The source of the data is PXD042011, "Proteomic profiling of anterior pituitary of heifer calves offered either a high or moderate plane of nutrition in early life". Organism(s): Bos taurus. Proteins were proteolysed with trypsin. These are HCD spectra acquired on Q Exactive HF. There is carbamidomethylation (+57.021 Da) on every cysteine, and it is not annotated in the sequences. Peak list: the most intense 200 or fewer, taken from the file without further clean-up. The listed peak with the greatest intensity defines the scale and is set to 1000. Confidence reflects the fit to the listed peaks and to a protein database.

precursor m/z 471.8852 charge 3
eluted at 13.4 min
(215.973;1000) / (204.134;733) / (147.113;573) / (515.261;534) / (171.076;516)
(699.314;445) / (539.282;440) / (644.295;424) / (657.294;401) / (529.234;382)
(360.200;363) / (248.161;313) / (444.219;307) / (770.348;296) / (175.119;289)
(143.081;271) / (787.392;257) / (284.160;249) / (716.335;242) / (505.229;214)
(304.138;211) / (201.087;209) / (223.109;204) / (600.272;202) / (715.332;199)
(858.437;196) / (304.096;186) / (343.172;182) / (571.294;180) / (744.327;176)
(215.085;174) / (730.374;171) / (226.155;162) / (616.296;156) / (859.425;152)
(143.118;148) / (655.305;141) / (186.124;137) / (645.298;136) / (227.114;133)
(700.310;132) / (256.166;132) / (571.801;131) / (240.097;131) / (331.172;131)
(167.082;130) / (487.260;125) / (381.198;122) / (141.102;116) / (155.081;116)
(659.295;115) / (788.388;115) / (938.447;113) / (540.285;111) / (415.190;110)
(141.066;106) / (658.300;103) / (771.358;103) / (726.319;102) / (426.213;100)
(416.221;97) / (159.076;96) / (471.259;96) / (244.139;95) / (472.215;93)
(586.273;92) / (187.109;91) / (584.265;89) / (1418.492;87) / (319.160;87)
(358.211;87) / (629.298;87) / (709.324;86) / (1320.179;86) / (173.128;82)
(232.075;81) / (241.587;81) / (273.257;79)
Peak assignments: 147.11: y1, 515.26: b5, 699.31: y5, 539.28: y4, 644.30: b6, 248.16: y2, 444.22: b4, 770.35: y6, 715.33: b7, 655.31: y11-NH3(2+), 645.30: b6 iso1, 227.11: b2-NH3, 487.26: a5, 540.29: y4 iso1, 771.36: y6 iso1, 426.21: b4-H2O, 416.22: a4, 244.14: b2, 358.21: y3-H2O
Best hit: SRAEAEACYQTK
Est. probability: 0.99
Close rivals: none
Bond coverage: 8 of 11 | Taxon: Bos taurus | Stretches of unproven order: S1-R2, A3-E4, Y9-Q10